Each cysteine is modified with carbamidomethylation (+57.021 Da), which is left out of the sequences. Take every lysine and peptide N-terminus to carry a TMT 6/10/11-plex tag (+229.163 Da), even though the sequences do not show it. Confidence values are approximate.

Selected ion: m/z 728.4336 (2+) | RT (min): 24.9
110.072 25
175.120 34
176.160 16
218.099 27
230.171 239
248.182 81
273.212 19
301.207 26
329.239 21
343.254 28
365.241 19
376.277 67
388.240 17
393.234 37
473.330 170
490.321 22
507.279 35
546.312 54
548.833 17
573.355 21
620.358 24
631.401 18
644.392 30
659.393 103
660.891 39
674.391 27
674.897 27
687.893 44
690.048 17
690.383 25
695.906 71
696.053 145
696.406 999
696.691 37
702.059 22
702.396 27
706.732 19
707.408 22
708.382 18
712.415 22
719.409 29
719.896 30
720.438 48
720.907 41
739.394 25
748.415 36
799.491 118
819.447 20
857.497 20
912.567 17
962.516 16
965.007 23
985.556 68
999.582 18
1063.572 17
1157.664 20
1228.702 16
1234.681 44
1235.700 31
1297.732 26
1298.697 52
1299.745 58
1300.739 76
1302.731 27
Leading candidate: LHEADATLK
Confidence in the match: fairly confident
Elemental formula: C59[13C]8H112N14[15N]2O19; Error: +1.9 ppm; Explained intensity: 10%; Cleavages seen: 2 of 8; Protein: Golgin subfamily A member 5 (Golga5, G3V6Z7); Protein positions: 352-360; Protein's organism: Rattus norvegicus; Observed mass: 1454.853 Da; Order not shown by the fragments: H2-L8
Fragment ions: y1+ 376.277, b1+ 343.254, immonium H 110.072, tag ion 230.171

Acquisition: Material from Rattus norvegicus was analysed. Sample conditions: material: adenohypophysis; multiplexed conditions: negative control and GnRH (gonadorelin) treated. Proteolysis: trypsin. Precursors were fragmented using HCD; instrument: Q Exactive HF.